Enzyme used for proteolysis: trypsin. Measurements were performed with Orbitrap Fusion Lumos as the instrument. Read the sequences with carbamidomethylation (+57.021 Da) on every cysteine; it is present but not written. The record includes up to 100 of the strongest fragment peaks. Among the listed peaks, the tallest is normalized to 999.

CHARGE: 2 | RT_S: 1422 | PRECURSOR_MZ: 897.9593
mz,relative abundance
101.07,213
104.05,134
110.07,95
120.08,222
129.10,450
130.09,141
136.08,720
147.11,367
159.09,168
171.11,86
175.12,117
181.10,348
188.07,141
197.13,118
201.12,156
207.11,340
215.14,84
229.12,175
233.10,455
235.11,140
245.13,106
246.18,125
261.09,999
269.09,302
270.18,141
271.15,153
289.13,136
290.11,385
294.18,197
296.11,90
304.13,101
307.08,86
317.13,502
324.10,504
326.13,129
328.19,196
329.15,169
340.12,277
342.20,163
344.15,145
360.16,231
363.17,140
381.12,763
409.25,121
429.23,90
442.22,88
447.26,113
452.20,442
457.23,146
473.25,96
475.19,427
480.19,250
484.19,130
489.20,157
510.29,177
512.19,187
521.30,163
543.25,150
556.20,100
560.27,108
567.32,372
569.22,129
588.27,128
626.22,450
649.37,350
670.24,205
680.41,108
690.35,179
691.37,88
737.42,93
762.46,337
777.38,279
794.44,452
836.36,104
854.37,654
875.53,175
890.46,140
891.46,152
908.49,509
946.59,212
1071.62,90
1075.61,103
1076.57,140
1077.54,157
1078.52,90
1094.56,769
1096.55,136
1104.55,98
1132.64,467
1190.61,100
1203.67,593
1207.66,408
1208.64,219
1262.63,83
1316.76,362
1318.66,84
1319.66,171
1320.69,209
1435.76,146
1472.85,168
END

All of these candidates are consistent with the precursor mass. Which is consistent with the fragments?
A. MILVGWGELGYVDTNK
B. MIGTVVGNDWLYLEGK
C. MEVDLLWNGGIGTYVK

Option C.

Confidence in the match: 99%
What each peak is:
- 104.05: Imm-M
- 129.10: y1-H2O
- 130.09: y1-NH3
- 136.08: Imm-Y
- 147.11: y1
- 159.09: Imm-W
- 233.10: a2
- 246.18: y2
- 261.09: b2
- 326.13: int(EVD-H2O)
- 328.19: int(VDL)
- 342.20: int(DLL)
- 344.15: int(EVD)
- 360.16: b3
- 409.25: y3
- 457.23: int(EVDL)
- 475.19: b4
- 510.29: y4
- 560.27: a5
- 567.32: y5
- 588.27: b5
- 680.41: y6
- 737.42: y7
- 794.44: y8
- 890.46: y9-H2O
- 891.46: y9-NH3
- 908.49: y9
- 1076.57: y10-H2O
- 1077.54: y10-NH3
- 1094.56: y10
- 1190.61: y11-NH3
- 1207.66: y11
- 1435.76: y13
Probable co-eluting peptide: YCGVIAGEAILGANIFK (2+), giving y2 294.18, b2 324.10, b3 381.12, y6 649.37, y7 762.46, y11 1132.64, y12 1203.67, y13 1316.76, y15 1472.85